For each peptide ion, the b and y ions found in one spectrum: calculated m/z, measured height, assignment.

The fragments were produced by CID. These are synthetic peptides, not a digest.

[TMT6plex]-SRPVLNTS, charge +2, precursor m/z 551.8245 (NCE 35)
207.098 | 0.12 "y2"
317.202 | 0.05 "b1"
321.140 | 0.20 "y3"
335.216 | 0.12 "b4^2+"
391.758 | 0.25 "b5^2+"
393.727 | 0.01 "y7^2+"
434.225 | 0.14 "y4"
448.779 | 0.69 "b6^2+"
473.303 | 0.30 "b2"
499.303 | 1.00 "b7^2+"
533.293 | 0.02 "y5"
570.356 | 0.03 "b3"
630.346 | 0.19 "y6"
669.424 | 0.16 "b4"
782.509 | 0.29 "b5"
786.447 | 0.06 "y7"
896.552 | 0.27 "b6"
997.599 | 0.02 "b7"

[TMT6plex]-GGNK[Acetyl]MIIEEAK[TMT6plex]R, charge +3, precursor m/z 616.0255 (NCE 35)
175.119 | 0.04 "y1"
266.692 | 0.02 "y2^2+"
287.192 | 0.04 "b1"
302.211 | 0.39 "y3^2+"
314.684 | 0.56 "b4^2+"
344.213 | 0.03 "b2"
366.732 | 0.66 "y4^2+"
380.205 | 0.16 "b5^2+"
431.253 | 0.11 "y5^2+"
436.747 | 0.16 "b6^2+"
458.256 | 0.11 "b3"
487.795 | 0.12 "y6^2+"
493.289 | 0.06 "b7^2+"
532.377 | 0.06 "y2"
544.337 | 0.21 "y7^2+"
557.810 | 0.05 "b8^2+"
603.414 | 0.14 "y3"
609.858 | 0.07 "y8^2+"
628.362 | 0.62 "b4"
694.910 | 0.08 "y9^2+"
732.457 | 0.20 "y4"
751.932 | 0.09 "y10^2+"
759.402 | 0.79 "b5"
780.443 | 0.26 "y11^2+"
836.479 | 1.00 "b11^2+"
861.499 | 0.30 "y5"
872.486 | 0.61 "b6"
974.583 | 0.28 "y6"
985.570 | 0.17 "b7"
1087.667 | 0.15 "y7"
1114.613 | 0.30 "b8"
1218.708 | 0.04 "y8"
1243.655 | 0.16 "b9"
1314.693 | 0.04 "b10"

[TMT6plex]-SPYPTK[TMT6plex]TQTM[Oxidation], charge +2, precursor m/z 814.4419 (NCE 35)
267.101 | 0.04 "y2"
317.202 | 1.00 "b1"
395.159 | 0.02 "y3"
414.255 | 0.03 "b2"
496.207 | 0.04 "y4"
526.286 | 0.28 "y7^2+"
566.842 | 0.26 "b6^2+"
577.318 | 0.73 "b3"
607.818 | 0.04 "y8^2+"
617.366 | 0.27 "b7^2+"
656.344 | 0.25 "y9^2+"
674.371 | 0.03 "b4"
681.395 | 0.69 "b8^2+"
731.919 | 0.88 "b9^2+"
775.419 | 0.13 "b5"
853.465 | 0.08 "y5"
954.513 | 0.04 "y6"
1051.566 | 0.71 "y7"
1132.677 | 0.12 "b6"
1214.629 | 0.05 "y8"
1233.724 | 0.06 "b7"
1311.682 | 0.77 "y9"
1361.783 | 0.05 "b8"

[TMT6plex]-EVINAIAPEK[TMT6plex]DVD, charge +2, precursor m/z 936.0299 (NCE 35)
359.213 | 0.14 "b1"
458.281 | 0.21 "b2"
571.365 | 0.19 "b3"
685.408 | 0.26 "b4"
705.398 | 0.21 "y4"
707.393 | 0.01 "y11^2+"
756.445 | 0.57 "b5"
762.464 | 0.11 "b10^2+"
819.977 | 0.94 "b11^2+"
834.441 | 0.05 "y5"
869.529 | 1.00 "b6"
940.567 | 0.10 "b7"
1002.531 | 0.55 "y7"
1115.615 | 0.23 "y8"
1166.662 | 0.05 "b9"
1186.652 | 0.14 "y9"
1300.695 | 0.20 "y10"
1413.779 | 0.12 "y11"
1512.847 | 0.06 "y12"

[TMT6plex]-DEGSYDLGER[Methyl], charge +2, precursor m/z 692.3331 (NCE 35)
345.197 | 0.13 "b1"
375.199 | 0.01 "y3"
474.240 | 0.12 "b2"
488.283 | 0.86 "y4"
531.261 | 0.02 "b3"
603.310 | 0.02 "y5"
618.293 | 0.05 "b4"
766.373 | 0.02 "y6"
781.357 | 0.05 "b5"
853.405 | 0.02 "y7"
896.383 | 1.00 "b6"
910.427 | 0.13 "y8"
1009.468 | 0.08 "b7"
1039.469 | 0.09 "y9"
1066.489 | 0.05 "b8"
1195.532 | 0.16 "b9"